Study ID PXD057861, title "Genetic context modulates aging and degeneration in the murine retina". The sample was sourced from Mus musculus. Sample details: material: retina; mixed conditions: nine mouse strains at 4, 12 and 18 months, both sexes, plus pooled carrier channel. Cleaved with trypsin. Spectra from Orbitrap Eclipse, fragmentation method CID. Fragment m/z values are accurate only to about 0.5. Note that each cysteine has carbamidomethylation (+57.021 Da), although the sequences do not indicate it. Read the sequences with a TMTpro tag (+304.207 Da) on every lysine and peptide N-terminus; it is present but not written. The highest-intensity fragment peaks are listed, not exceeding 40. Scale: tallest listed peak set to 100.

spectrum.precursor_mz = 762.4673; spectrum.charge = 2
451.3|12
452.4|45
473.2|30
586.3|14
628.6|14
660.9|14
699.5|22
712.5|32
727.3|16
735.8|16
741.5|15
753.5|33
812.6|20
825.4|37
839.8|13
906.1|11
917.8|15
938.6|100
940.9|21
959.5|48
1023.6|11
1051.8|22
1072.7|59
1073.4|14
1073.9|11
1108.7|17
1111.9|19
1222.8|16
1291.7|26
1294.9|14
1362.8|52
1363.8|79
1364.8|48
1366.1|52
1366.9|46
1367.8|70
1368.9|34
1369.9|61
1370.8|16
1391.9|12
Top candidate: FLFILLGPSGR (0.99)
Modifications: only the fixed ones
Precursor mass error: +0.3 ppm
Intensity explained: 40%
Bond coverage: 7 of 10
Protein: Electrogenic sodium bicarbonate cotransporter 4 (Slc4a5, E9Q3M5)
Residues: 342-352
Taxon: Mus musculus
Observed mass: 1522.920 Da
What each peak is:
* 452.4 = b1
* 473.2 = y5
* 586.3 = y6
* 699.5 = y7
* 712.5 = b3
* 753.5 = precursor-H2O++
* 812.6 = y8
* 825.4 = b4
* 938.6 = b5
* 959.5 = y9
* 1051.8 = b6
* 1072.7 = y10
* 1108.7 = b7